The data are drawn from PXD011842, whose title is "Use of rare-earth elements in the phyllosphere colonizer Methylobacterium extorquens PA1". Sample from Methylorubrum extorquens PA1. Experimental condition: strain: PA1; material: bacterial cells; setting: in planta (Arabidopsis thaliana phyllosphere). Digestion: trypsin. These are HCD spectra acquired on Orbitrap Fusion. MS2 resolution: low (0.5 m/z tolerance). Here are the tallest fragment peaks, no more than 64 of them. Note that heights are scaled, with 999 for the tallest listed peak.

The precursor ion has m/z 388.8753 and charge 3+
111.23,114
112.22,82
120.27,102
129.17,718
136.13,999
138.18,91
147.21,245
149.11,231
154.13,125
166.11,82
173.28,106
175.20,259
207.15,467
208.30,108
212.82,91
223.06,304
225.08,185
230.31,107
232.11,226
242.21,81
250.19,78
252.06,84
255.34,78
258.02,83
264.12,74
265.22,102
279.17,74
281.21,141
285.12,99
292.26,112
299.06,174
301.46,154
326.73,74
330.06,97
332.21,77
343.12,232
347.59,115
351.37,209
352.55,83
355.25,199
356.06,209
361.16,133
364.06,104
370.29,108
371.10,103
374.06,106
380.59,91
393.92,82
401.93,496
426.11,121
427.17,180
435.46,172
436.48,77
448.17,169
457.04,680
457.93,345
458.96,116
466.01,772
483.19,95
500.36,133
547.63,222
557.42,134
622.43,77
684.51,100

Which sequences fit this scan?
AYQTALREGR 99%

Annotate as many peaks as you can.
Imm-Y at 136.13 | y(1) at 175.20 | a(2) at 207.15 | y(2) at 232.11 | y(6)^2+ at 351.37 | y(3) at 361.16 | y(7)^2+ at 401.93 | y(8)^2+ at 466.01 | y(9)^2+ at 547.63

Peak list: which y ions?
y1, y2, y3, y6, y7, y8 and y9.